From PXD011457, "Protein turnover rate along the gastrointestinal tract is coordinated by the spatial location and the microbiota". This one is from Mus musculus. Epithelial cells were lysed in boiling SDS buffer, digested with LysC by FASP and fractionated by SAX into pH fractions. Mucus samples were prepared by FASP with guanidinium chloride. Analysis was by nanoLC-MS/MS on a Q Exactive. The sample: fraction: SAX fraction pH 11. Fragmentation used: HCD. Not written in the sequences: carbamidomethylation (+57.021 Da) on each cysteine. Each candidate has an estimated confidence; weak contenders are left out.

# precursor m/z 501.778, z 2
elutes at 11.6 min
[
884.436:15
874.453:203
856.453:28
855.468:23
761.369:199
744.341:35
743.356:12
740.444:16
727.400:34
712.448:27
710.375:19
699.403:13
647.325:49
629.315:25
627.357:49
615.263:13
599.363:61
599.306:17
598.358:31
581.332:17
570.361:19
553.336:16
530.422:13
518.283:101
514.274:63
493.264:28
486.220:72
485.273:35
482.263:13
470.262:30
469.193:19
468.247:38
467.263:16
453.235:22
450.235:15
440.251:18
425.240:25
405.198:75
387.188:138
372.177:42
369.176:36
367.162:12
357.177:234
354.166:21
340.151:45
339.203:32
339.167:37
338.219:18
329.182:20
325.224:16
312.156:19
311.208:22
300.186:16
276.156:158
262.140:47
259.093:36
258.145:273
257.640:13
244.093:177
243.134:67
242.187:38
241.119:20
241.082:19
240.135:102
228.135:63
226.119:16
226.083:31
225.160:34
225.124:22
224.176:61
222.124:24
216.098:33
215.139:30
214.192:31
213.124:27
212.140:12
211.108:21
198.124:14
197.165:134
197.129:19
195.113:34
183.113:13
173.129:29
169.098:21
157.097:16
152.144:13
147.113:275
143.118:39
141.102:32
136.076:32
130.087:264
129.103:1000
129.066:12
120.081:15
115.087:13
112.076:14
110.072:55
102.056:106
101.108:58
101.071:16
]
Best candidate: KLNELEEK
Match confidence: 0.99
Share of listed intensity explained: 75% | Bonds covered: 7 of 7 | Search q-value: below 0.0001
Fragment ions: 101.108 [a1], 102.056 [imm(E)], 129.103 [y1-18], 130.087 [y1-17], 147.113 [y1], 214.192 [a2], 215.139 [internal-EL-28], 216.098 [internal-NE-28], 224.176 [b2-18], 225.124 [internal-EL-18], 225.160 [b2-17], 226.083 [internal-NE-18], 228.135 [internal-LN], 241.082 [internal-EE-18], 242.187 [b2], 243.134 [internal-EL], 244.093 [internal-NE], 258.145 [y2-18], 259.093 [internal-EE], 276.156 [y2], 338.219 [b3-18], 339.167 [internal-LNE-18], 339.203 [b3-17], 354.166 [internal-ELE-18], 357.177 [internal-LNE], 372.177 [internal-ELE], 387.188 [y3-18], 405.198 [y3], 467.263 [b4-18], 468.247 [b4-17], 470.262 [internal-LNEL], 485.273 [b4], 486.220 [internal-NELE], 493.264 [precursor-17^2], 518.283 [y4], 570.361 [a5], 581.332 [b5-17], 598.358 [b5], 629.315 [y5-18], 647.325 [y5], 699.403 [a6], 710.375 [b6-17], 727.400 [b6], 743.356 [y6-18], 744.341 [y6-17], 761.369 [y6], 874.453 [y7]